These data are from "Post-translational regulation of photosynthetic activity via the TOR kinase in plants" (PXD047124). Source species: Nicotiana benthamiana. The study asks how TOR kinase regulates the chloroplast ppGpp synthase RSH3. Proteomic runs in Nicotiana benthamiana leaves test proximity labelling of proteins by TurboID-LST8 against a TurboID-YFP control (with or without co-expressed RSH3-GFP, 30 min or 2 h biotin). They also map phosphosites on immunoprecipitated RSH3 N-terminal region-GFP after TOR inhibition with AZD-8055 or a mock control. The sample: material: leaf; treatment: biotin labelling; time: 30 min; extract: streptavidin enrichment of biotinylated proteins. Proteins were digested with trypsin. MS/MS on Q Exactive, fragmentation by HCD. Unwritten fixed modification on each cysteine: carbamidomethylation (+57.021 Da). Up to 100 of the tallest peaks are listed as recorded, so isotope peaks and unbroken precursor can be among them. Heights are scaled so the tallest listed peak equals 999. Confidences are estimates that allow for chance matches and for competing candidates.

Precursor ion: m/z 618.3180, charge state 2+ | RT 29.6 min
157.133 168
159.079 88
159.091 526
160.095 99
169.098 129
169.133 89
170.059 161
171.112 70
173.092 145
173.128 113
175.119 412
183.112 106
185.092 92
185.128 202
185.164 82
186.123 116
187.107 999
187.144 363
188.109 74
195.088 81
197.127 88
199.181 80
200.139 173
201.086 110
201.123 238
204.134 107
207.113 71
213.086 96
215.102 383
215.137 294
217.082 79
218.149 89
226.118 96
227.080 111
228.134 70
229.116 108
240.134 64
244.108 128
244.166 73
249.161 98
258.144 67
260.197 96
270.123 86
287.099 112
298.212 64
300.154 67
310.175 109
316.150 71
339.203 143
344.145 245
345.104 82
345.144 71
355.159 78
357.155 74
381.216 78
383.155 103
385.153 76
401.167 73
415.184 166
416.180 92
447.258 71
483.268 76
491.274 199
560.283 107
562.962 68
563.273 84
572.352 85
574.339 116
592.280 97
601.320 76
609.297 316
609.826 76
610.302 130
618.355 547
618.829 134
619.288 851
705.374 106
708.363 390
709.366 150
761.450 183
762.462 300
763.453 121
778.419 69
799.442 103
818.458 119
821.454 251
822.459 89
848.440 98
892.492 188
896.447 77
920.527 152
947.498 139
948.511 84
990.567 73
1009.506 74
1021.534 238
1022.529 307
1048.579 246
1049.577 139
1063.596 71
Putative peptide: DVEALVNNYAK
Chance of being right: 0.99
Molecular formula: C54H86N14O19; Monoisotopic mass: 1234.6194 Da; Explained intensity: 29%; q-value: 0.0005; Source protein: Signal peptidase complex subunit 2 (LOC104239778, A0A1U7XPJ2); Protein positions: 175-185; Observed mass: 1234.621 Da
Annotation: a2 at 187.11; a2 iso1 at 188.11; y2-H2O at 200.14; y2-NH3 at 201.12; b2 at 215.10; y2 at 218.15; int(VEA) at 300.15; a3 at 316.15; b3 at 344.15; y3 at 381.22; b4 at 415.18; y5-NH3 at 592.28; y5 at 609.30; y5 iso1 at 610.30; y6 at 708.36; y6 iso1 at 709.37; y7 at 821.45; y7 iso1 at 822.46; y8 at 892.49; y9 at 1021.53